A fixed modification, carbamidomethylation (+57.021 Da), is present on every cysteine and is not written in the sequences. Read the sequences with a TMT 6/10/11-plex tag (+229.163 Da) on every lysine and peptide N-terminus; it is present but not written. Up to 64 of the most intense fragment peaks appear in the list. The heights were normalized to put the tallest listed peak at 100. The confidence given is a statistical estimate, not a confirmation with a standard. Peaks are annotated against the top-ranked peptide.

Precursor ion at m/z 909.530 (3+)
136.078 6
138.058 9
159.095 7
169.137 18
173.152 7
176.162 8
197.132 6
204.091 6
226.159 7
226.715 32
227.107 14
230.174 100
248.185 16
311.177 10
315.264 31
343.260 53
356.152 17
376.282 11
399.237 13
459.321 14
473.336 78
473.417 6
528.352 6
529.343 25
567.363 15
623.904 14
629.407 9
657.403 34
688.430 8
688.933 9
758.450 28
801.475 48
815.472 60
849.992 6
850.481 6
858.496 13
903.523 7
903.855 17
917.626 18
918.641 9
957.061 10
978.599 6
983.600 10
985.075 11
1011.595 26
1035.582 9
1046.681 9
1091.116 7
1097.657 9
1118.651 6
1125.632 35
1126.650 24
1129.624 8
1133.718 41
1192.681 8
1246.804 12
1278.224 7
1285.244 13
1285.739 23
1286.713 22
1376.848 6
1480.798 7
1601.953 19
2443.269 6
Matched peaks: y1 +K at 376.28 | y2 +P at 473.34 | y4 +SK at 917.63 | y4 2+ at 459.32 | y5 +E at 1046.68 | y6 +S at 1133.72 | y6 2+ at 567.36 | y7 +I at 1246.80 | y7 2+ at 623.90 | y8 2+ +E at 688.43 | y10 +PE at 1601.95 | y10 2+ at 801.48 | y11 2+ +N at 858.50 | y14 2+ +GPV at 985.08 | y15 2+ +T at 1035.58 | y17 2+ +WQ at 1192.68 | b1 +I at 343.26 | b2 +W at 529.34 | b3 +Q at 657.40 | b4 +T at 758.45 | b5 +G at 815.47 | b7 +PV at 1011.60 | b8 +N at 1125.63 | b11 +PEE at 1480.80 | y11-NH3 2+ at 849.99 | y16-NH3 2+ at 1091.12 | b16-H2O 2+ at 1118.65 | a1 at 315.26 | a3 at 629.41 | a7 at 983.60 | a8 at 1097.66 | prec-H2O 3+ at 903.52 | prec-NH3 3+ at 903.86 | internal-PV-CO at 169.14 | internal-PV at 197.13 | internal-PE at 227.11 | internal-PVN at 311.18 | internal-PEE at 356.15 | W immonium at 159.10 | whole tag at 230.17 | y8 2+ isotope at 688.93 | y11-NH3 2+ isotope at 850.48 | y4 isotope at 918.64 | b8 isotope at 1126.65
Ranking:
1. IWQTGPVNPEEISESKPK - 99%
Mods: only the fixed ones
Theoretical neutral mass: 2725.5259 Da
Intensity explained: 81%
Bond coverage: 14 of 17
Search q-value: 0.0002
Residues whose order the peaks leave open: P6-V7, P9-E10, S15-K16

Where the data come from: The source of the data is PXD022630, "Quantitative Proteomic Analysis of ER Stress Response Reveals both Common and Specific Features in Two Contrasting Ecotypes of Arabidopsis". The sample material stems from Arabidopsis thaliana. Recorded for this sample: material: whole seedlings. Digestion enzyme: trypsin. Spectra were acquired by HCD fragmentation; the instrument was Q Exactive.